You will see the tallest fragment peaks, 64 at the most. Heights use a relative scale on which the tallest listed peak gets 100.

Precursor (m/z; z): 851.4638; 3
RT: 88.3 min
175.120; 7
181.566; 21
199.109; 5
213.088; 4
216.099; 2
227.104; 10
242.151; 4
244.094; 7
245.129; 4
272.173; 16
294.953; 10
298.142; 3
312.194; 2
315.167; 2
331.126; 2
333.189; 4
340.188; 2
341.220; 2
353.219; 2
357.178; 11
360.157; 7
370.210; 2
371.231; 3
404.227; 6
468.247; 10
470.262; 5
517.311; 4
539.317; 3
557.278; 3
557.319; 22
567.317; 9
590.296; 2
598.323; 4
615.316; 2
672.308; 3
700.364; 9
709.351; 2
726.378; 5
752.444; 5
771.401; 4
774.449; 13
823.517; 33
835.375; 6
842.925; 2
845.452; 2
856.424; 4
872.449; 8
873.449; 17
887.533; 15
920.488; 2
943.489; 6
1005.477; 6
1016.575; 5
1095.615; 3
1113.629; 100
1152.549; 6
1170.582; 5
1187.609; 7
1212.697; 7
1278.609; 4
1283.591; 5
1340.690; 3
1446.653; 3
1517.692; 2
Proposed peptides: {"NELLQQFPEAK[Acetyl]VPELSK[Acetyl]LASAR": "90%"}
PTMs: acetylation on K11 and acetylation on K17; Monoisotopic mass: 2551.3646 Da; Share of listed intensity explained: 62%; Bonds covered: 16 of 21; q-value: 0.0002; Species: Saccharomyces cerevisiae; Measured neutral mass: 2551.370 Da
Fragment matches: 1113.629 y10+; 557.319 y10++; 873.449 b7+; 887.533 y8+; 774.449 y7+; 357.178 b3+; 468.247 int PEAK[Acetyl]; 227.104 int PE; 567.317 int PEAK[Acetyl]V; 244.094 b2+; 1212.697 y11+; 175.120 y1+; 404.227 y4+; 726.378 b6+; 1016.575 y9+; 199.109 int PE-CO; 1170.582 b10+; 470.262 b4+; 856.424 b7-NH3+; 245.129 int FP; 242.151 int LQ; 517.311 y5+; 598.323 b5+; 333.189 y3+; 371.231 int LSK[Acetyl]; 1340.690 b11+; 298.142 int PEA; 1095.615 y10-H2O+; 341.220 int AK[Acetyl]V; 340.188 int PEL; 845.452 a7+; 709.351 b6-NH3+; 216.099 a2+; 353.219 int LSK[Acetyl]-H2O; 370.210 int LQQ

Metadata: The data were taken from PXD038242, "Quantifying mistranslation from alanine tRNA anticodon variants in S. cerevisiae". Origin (species): Saccharomyces cerevisiae. Recorded for this sample: material: cells; medium: medium lacking leucine and uracil. The peptides result from digestion with trypsin. Acquired on Orbitrap Eclipse with HCD.